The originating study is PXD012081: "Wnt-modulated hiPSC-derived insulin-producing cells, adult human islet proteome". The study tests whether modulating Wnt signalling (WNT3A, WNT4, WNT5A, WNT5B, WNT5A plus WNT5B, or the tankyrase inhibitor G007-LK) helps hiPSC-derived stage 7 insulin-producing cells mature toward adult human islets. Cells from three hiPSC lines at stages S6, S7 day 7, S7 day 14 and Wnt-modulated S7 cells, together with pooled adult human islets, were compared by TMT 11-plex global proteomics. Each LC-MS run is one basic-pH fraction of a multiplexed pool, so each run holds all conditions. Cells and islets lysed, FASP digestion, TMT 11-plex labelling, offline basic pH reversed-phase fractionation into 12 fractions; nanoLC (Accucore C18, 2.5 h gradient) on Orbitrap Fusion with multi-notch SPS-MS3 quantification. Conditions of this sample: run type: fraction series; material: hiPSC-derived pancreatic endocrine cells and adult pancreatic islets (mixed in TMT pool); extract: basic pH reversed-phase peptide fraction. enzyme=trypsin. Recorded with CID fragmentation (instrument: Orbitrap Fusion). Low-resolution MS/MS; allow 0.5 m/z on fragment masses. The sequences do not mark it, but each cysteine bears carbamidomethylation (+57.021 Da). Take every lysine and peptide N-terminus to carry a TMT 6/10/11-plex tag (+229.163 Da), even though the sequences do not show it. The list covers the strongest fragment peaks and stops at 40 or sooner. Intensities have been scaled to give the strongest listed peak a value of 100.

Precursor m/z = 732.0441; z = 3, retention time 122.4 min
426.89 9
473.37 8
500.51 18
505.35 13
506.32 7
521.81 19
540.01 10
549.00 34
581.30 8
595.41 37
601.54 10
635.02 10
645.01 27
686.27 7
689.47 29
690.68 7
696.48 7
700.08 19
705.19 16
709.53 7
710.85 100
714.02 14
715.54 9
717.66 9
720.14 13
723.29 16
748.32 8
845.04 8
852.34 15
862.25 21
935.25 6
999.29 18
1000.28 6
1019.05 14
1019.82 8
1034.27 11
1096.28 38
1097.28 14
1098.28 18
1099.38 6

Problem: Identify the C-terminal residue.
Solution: It is arginine (R).

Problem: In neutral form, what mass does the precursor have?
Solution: That works out to 2193.110 Da: (m/z − 1.00728) × 3.

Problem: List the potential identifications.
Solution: IFAQYM(+15.99)VPHNLETTER 99%

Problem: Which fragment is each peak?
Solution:
- y5, 635.02
- y6, 748.32
- y7, 862.25
- y9, 1096.28
- y9^2, 549.00
- b5, 852.34
- b7, 1098.28
- y8 or b6, 999.29
- y9 13C, 1097.28
- b7 13C, 1099.38

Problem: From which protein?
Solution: Sister chromatid cohesion protein PDS5 homolog B (PDS5B, Q9NTI5), residues 458 to 473.

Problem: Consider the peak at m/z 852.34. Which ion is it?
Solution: You are looking at b5 at m/z 852.34, which corresponds to the first 5 residues (IFAQY), charge 1+.

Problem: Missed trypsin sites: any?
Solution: None present.

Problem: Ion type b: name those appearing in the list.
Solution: b5 and b7.